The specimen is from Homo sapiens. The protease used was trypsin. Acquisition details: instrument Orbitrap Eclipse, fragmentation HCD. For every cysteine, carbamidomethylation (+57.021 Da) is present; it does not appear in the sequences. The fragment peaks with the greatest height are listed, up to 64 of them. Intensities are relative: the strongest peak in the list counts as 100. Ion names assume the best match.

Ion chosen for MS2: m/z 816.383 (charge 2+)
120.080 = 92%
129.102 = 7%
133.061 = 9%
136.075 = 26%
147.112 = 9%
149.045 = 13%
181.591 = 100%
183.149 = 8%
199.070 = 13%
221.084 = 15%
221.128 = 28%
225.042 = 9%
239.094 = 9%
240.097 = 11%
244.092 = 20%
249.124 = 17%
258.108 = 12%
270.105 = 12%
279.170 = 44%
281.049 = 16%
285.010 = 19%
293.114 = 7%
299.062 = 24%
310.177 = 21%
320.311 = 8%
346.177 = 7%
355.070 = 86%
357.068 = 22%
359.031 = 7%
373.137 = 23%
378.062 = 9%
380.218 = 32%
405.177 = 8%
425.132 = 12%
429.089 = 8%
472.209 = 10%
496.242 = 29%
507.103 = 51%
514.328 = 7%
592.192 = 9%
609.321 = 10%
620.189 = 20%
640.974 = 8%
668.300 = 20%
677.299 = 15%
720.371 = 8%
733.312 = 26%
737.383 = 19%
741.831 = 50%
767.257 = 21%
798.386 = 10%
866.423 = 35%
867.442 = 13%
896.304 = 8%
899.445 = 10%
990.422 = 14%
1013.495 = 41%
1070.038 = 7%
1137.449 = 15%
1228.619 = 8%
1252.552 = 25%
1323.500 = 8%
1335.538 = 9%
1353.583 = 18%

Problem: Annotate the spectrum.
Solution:
120.08 → imm. F
136.08 → imm. Y
244.09 → b2
279.17 → y2
373.14 → b3
380.22 → y3
405.18 → int(FQE)
472.21 → b4
733.31 → b6
899.45 → y7
990.42 → b8
1252.55 → b10
1353.58 → b11

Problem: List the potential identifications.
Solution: DQEVNFQEYVTFL (0.99)

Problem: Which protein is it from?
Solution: Protein S100-A6 (S100A6, P06703), residues 65 to 77.